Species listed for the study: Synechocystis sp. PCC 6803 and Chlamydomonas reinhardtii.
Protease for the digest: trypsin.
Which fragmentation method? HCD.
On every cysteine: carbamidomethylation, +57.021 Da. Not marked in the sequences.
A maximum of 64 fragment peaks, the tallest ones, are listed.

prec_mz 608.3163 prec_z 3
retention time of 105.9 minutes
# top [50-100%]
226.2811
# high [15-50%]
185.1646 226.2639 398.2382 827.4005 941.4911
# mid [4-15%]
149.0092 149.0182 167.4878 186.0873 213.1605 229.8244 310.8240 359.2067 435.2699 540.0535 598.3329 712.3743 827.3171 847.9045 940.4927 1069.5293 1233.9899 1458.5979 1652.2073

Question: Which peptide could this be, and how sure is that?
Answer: LVNAIDQEIDNYFIR
Probability correct: 0.99

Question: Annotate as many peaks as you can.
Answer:
a2 185.16
b2 213.16
b4 398.24
y3 435.27
y4 598.33
y5 712.37
y6 827.40
y7 940.49
y7 13C 941.49
y8 1069.53